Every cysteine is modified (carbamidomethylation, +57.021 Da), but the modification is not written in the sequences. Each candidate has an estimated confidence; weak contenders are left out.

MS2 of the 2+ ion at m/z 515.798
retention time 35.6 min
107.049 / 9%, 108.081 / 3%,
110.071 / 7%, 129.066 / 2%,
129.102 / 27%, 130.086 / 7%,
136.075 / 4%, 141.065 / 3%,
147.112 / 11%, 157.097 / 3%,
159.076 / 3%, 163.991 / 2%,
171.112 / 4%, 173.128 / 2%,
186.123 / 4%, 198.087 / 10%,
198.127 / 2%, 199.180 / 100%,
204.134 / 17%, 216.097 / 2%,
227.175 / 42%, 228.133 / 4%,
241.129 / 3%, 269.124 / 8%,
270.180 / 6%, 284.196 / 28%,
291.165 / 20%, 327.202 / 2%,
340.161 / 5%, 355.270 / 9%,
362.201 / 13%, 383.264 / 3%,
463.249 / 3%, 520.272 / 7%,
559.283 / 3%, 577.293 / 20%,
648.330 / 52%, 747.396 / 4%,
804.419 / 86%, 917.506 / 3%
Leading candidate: IIGVAGGTASGK (confidence 0.99)
Formula: C44H79N13O15
Monoisotopic mass: 1029.5819 Da
Intensity explained: 91%
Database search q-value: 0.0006
Cleavage: one end was not made by the enzyme
Residues the ladder does not order: none
Peak identities:
107.049 / 9% <?>, 108.081 / 3% <?>,
110.071 / 7% <?>, 129.066 / 2% <int(AG)>,
129.102 / 27% <y1-H2O>, 130.086 / 7% <y1-NH3>,
136.075 / 4% <?>, 141.065 / 3% <int(GT-H2O)>,
147.112 / 11% <y1>, 157.097 / 3% <int(GV)>,
159.076 / 3% <int(GT)>, 163.991 / 2% <?>,
171.112 / 4% <int(IG)>, 173.128 / 2% <?>,
186.123 / 4% <y2-H2O>, 198.087 / 10% <int(GGT-H2O)>,
198.127 / 2% <?>, 199.180 / 100% <a2>,
204.134 / 17% <y2>, 216.097 / 2% <int(GGT)>,
227.175 / 42% <b2>, 228.133 / 4% <int(GVA)>,
241.129 / 3% <?>, 269.124 / 8% <?>,
270.180 / 6% <int(IGV)>, 284.196 / 28% <b3>,
291.165 / 20% <y3>, 327.202 / 2% <?>,
340.161 / 5% <?>, 355.270 / 9% <a4>,
362.201 / 13% <y4>, 383.264 / 3% <b4>,
463.249 / 3% <y5>, 520.272 / 7% <y6>,
559.283 / 3% <y7-H2O>, 577.293 / 20% <y7>,
648.330 / 52% <y8>, 747.396 / 4% <y9>,
804.419 / 86% <y10>, 917.506 / 3% <y11>

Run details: Material from Brugia malayi was analysed. Conditions of this sample: material: whole worms; time: adult female; treatment: PNGase F deglycosylation in 18O water; extract: total tryptic peptides (no enrichment). Protease used: trypsin. The instrument was Q Exactive, and the fragmentation method was HCD.